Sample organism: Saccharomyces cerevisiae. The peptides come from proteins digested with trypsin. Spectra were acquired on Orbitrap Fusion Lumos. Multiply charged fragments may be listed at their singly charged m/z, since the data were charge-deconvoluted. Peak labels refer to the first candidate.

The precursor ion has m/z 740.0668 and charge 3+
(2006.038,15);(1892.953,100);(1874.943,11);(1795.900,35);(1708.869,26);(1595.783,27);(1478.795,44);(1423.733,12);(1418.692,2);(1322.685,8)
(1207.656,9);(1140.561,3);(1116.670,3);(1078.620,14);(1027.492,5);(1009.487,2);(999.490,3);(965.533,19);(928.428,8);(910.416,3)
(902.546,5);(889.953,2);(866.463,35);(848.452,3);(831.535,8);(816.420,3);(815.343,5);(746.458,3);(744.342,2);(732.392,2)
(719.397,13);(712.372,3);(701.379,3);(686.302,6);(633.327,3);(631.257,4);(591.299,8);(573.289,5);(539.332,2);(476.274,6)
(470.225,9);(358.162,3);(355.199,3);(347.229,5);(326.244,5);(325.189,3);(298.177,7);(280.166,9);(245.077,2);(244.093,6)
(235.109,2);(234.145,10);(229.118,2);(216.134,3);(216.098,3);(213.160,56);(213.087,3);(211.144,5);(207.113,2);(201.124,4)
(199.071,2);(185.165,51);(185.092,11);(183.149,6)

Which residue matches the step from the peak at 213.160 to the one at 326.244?
It works out to 113.084, which fits leucine or isoleucine (L/I) (residue mass 113.084).

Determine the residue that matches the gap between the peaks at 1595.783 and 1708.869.
The peaks are 113.086 apart, matching leucine or isoleucine (L/I) with residue mass 113.084.

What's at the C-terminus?
K = lysine.

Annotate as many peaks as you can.
183.149 -> int(LP-CO), 185.092 -> int(PS), 185.165 -> a2, 201.124 -> int(SL), 211.144 -> int(LP), 213.160 -> b2, 216.134 -> y2-H2O, 234.145 -> y2, 245.077 -> int(DE), 280.166 -> int(LPS-H2O), 298.177 -> int(LPS), 326.244 -> b3, 347.229 -> y3, 355.199 -> int(PSLG), 358.162 -> int(DEL), 470.225 -> int(PSLGD), 476.274 -> y4, 573.289 -> y5-H2O, 591.299 -> y5, 701.379 -> y6-H2O, 712.372 -> y12^2, 719.397 -> y6, 848.452 -> y7-H2O, 866.463 -> y7, 965.533 -> y8, 1078.620 -> y9, 1207.656 -> y10, 1322.685 -> y11, 1423.733 -> y12, 1595.783 -> y14, 1708.869 -> y15, 1795.900 -> y16, 1874.943 -> y17-H2O, 1892.953 -> y17, 2006.038 -> y18

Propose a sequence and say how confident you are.
VILPSLGDTDELVFKDELSK
Posterior probability: 99%